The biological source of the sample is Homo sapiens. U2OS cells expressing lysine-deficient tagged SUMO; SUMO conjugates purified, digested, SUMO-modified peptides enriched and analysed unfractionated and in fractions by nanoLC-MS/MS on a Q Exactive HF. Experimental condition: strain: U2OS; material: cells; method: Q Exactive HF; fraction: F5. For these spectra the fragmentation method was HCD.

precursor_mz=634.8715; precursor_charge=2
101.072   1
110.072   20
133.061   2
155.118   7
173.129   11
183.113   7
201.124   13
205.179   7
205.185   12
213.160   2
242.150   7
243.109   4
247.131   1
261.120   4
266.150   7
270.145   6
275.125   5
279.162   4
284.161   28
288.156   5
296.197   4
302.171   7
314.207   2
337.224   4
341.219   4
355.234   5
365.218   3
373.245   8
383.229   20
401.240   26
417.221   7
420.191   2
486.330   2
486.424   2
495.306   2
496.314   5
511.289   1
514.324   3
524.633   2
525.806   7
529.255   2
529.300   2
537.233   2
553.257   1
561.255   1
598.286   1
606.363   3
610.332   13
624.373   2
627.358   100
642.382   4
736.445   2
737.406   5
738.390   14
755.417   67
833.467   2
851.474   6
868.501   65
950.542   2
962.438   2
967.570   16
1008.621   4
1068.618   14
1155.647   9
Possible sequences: {"ISTVIQPLRQN": "high"}
PTMs: none; Share of listed intensity explained: 83%; Cleavages seen: 9 of 10; Source protein: E3 ubiquitin-protein ligase Arkadia (RNF111, Q6ZNA4); Residues: 368-378; Species: Homo sapiens; Observed mass: 1267.728 Da; Order not shown by the fragments: P7-L8
Explained peaks:
y(1) +N	133.061
y(2) +Q	261.120
y(3) +R	417.221
y(5) +PL	627.358
y(6) +Q	755.417
y(7) +I	868.501
y(8) +V	967.570
y(9) +T	1068.618
y(10) +S	1155.647
b(2) +IS	201.124
b(3) +T	302.171
b(4) +V	401.240
b(5) +I	514.324
b(6) +Q	642.382
b(9) +PLR	1008.621
y(2)-H2O	243.109
y(5)-NH3	610.332
y(6)-NH3	738.390
y(7)-NH3	851.474
y(8)-NH3	950.542
y(9)-H2O++	525.806
b(2)-H2O	183.113
b(3)-H2O	284.161
b(4)-H2O	383.229
b(5)-H2O	496.314
b(6)-H2O	624.373
a(2)	173.129
a(4)	373.245
a(5)	486.330
internal VI	213.160
internal IQ	242.150
internal STV-H2O	270.145
internal STV	288.156
internal TVI-H2O	296.197
internal TVI	314.207
internal VIQ	341.219
internal QPLR	495.306
immonium Q	101.072